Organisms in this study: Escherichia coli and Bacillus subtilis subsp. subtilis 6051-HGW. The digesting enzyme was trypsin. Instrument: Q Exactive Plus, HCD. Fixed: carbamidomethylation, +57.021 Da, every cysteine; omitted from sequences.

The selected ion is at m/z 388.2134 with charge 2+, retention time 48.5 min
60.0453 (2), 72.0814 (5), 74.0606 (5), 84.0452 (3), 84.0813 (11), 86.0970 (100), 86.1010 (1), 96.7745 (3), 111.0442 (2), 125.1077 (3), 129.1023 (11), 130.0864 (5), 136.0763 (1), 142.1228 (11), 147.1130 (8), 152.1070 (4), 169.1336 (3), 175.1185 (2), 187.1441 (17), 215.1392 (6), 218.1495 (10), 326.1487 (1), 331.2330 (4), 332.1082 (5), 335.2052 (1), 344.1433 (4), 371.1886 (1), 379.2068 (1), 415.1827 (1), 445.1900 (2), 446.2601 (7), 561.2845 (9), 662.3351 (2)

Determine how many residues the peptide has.
Residue count: 7.

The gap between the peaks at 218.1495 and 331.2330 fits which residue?
Gap: 113.0835 | Match: leucine or isoleucine (L/I) | Residue mass: 113.0841

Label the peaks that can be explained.
y1 +K = 147.11 | y2 +A = 218.15 | y3 +L = 331.23 | y4 +D = 446.26 | y5 +D = 561.28 | y6 +T = 662.34 | b2 +LT = 215.14 | b4 +DD = 445.19 | y1-H2O = 129.10 | y1-NH3 = 130.09 | a2 = 187.14 | precursor-H2O++ = 379.21 | internal TDD = 332.11 | internal DDL = 344.14 | internal DDLA = 415.18 | imm(T) = 74.06 | imm(K-NH3) = 84.08 | imm(L/I) = 86.10

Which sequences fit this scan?
LTDDLAK
Match confidence: 0.99

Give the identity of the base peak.
For m/z 86.0970, the assignment is imm(L/I): the immonium ion of leucine or isoleucine.